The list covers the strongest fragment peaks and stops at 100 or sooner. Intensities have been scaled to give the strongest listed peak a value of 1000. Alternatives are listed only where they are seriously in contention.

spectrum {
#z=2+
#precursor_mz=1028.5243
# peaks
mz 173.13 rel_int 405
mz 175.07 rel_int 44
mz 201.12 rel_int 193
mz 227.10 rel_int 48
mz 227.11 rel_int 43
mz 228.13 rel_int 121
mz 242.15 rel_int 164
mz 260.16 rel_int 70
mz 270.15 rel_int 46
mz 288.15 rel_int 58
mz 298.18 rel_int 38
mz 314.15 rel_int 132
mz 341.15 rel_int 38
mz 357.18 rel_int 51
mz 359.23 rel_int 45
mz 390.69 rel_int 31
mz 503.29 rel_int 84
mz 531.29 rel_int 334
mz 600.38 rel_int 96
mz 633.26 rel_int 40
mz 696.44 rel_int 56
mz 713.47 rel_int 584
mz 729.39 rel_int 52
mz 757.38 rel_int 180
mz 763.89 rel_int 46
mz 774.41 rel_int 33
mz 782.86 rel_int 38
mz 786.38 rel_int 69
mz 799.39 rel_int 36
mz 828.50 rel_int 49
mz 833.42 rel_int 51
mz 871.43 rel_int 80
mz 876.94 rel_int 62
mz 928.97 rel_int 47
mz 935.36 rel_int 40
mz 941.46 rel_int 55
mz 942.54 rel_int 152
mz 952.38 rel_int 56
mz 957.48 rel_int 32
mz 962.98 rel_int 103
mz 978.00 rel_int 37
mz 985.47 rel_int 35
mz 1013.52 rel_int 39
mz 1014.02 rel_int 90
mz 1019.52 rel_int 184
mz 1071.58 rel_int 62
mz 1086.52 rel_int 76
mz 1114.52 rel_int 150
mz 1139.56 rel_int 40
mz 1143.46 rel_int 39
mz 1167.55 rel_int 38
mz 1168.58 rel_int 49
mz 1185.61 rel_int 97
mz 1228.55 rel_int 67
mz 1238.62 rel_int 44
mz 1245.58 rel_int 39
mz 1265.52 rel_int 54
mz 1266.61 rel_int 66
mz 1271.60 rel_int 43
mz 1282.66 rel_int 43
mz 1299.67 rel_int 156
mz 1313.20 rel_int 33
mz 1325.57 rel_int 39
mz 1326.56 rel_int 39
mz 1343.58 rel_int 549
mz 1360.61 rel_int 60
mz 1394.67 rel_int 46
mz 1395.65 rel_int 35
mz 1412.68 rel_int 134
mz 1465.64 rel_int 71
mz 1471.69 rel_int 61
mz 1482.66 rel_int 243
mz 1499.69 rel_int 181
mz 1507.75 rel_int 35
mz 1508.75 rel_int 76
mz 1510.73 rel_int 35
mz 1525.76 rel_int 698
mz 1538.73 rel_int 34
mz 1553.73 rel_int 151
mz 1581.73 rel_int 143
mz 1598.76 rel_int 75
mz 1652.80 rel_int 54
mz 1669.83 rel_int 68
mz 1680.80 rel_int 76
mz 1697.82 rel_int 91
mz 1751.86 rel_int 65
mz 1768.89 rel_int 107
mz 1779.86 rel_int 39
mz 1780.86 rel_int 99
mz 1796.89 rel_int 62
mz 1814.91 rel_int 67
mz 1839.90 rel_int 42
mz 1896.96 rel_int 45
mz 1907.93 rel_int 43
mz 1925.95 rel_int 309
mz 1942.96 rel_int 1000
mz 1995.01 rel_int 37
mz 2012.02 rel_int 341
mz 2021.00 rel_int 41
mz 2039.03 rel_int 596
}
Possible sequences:
- TVSSRPENNENDRVVVQL [99%]
Calculated mass: 2055.0345 Da
Mass error: -0.2 ppm
Explained intensity: 58%
Measured neutral mass: 2055.034 Da
Stretches of unproven order: S4-R5, P6-E7
Peaks accounted for:
  173.13 a2
  175.07 internal SS
  201.12 b2
  227.10 internal PE
  228.13 internal VQ
  242.15 y2-H2O
  260.16 y2
  270.15 b3-H2O
  288.15 b3
  341.15 internal PEN
  357.18 b4-H2O
  359.23 y3
  503.29 a5
  531.29 b5
  696.44 y6-NH3
  713.47 y6
  729.39 a7
  757.38 b7
  828.50 y7
  871.43 b8
  942.54 y8
  957.48 a9
  962.98 b17++
  978.00 y17++
  985.47 b9
  1019.52 prec-H2O++
  1071.58 y9
  1086.52 a10
  1114.52 b10
  1185.61 y10
  1228.55 b11
  1299.67 y11
  1325.57 b12-H2O
  1326.56 b12-NH3
  1343.58 b12
  1471.69 a13
  1482.66 b13-NH3
  1499.69 b13
  1507.75 y13-H2O
  1508.75 y13-NH3
  1525.76 y13
  1581.73 b14-NH3
  1598.76 b14
  1669.83 a15
  1680.80 b15-NH3
  1697.82 b15
  1751.86 y15-NH3
  1768.89 y15
  1779.86 b16-NH3
  1796.89 b16
  1907.93 b17-NH3

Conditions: This one is from Caenorhabditis elegans. Meiotic nuclei isolated from young adults; anti-HA immunoprecipitation of SYP-4::HA, SDS-PAGE, in-gel trypsin or chymotrypsin digestion; nanoLC C18 (HSS T3) coupled to Orbitrap Fusion Lumos, positive mode, data-dependent MS/MS; Mascot search with phospho (STY). Sample details: strain: syp-4::ha(ie29); gfp::cosa-1(meIs8); genotype: HA-tagged SYP-4, GFP-tagged COSA-1; material: meiotic nuclei from germline; time: young adult (48 hours after L1); medium: peptone-enriched nematode growth medium with E. coli OP50; treatment: bait: anti-HA antibody (SYP-4::HA); extract: anti-HA immunoprecipitation, in-gel digestion. Digestion enzyme: chymotrypsin.